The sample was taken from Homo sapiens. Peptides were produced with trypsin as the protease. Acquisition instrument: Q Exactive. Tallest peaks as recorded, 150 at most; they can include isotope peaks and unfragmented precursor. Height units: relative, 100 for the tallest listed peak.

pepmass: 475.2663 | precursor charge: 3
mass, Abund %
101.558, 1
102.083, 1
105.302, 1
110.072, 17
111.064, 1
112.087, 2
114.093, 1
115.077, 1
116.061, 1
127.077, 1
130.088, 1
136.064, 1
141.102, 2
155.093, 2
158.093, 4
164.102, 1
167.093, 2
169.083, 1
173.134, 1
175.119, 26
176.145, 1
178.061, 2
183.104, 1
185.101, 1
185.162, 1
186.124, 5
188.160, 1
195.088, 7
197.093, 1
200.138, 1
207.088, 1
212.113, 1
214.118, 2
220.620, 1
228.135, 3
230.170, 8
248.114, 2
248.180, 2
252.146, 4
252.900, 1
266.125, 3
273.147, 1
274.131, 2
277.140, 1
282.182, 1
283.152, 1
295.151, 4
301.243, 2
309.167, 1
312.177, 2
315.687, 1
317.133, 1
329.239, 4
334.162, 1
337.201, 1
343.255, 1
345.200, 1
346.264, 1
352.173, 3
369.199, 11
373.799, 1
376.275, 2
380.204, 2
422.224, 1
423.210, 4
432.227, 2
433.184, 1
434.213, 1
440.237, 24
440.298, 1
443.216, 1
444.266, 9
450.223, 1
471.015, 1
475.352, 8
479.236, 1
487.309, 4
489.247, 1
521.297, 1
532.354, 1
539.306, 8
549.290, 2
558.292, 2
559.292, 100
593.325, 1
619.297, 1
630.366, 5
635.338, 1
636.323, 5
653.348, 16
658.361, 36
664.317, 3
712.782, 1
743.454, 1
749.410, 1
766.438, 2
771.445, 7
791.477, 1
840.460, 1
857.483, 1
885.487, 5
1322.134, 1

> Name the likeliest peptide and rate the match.
#1 (+229.16)-VDDVINVAGHR, probability 99%

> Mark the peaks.
b3 559.29 | b4 658.36 | y1 175.12 | y4 440.24 | immonium H 110.07 | y6 653.35 | y3 369.20 | b2 444.27 | y5 539.31 | tag ion 230.17 | b5 771.45 | GH internal 195.09 | a4 630.37 | y6-NH3 636.32 | b6 885.49 | NV-CO internal 186.12 | y1-NH3 158.09 | y2-NH3 295.15 | b1 329.24 | y4-NH3 423.21 | AGH internal 266.13 | IN internal 228.14 | y3-NH3 352.17 | a1 301.24 | GH-CO internal 167.09 | y2 312.18 | immonium R-NH3 112.09 | y7 766.44 | NV internal 214.12 | y4²⁺ 220.62 | y4-H2O 422.22 | y3²⁺ 185.10 | DDVI internal 443.22 | a5 743.45 | y7-NH3 749.41 | IN-CO internal 200.14

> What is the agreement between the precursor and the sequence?
The m/z should be 475.2667 in theory, so the error is -0.8 ppm.